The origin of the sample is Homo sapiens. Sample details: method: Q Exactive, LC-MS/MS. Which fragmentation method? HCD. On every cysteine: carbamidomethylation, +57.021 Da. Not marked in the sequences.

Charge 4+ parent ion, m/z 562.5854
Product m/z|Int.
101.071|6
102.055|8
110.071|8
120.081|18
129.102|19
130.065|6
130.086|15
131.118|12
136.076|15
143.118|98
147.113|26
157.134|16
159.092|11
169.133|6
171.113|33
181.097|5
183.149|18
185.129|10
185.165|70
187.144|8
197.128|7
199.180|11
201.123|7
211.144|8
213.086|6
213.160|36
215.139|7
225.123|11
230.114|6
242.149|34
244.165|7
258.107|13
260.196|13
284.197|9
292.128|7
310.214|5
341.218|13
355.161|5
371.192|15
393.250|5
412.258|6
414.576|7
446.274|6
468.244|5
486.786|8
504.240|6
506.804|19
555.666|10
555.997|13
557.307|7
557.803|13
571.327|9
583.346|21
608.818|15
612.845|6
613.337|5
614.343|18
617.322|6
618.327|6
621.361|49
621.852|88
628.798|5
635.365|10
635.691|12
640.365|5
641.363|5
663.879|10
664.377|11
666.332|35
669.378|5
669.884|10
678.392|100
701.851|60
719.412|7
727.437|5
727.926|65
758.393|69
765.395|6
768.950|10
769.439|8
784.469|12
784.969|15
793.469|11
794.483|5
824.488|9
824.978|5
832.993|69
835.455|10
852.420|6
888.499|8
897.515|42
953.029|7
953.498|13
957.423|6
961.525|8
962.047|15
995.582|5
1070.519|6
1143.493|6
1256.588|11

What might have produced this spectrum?
VIIQEPLVLTEPTRNRLQK
Conf.: 99%

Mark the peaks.
101.071: imm Q | 102.055: imm E | 129.102: y1-H2O | 130.086: y1-NH3 | 147.113: y1 | 185.165: a2 | 213.160: b2 | 310.214: int(PLV) | 355.161: int(QEP) | 371.192: int(IQE) | 468.244: int(IQEP) | 506.804: y8++ | 555.666: y14+++ | 555.997: y14+++ iso1 | 571.327: y9++ | 583.346: b5 | 612.845: y10-H2O++ | 613.337: y10-NH3++ | 621.852: y10++ | 641.363: y16+++ | 669.884: y11-NH3++ | 678.392: y11++ | 719.412: y12-NH3++ | 727.926: y12++ | 784.469: y13++ | 784.969: y13++ iso1 | 824.488: y14-NH3++ | 832.993: y14++ | 897.515: y15++ | 953.029: y16-NH3++ | 995.582: y8-NH3

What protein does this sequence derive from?
Dimethylglycine dehydrogenase, mitochondrial (DMGDH, Q9UI17), residues 841 to 859.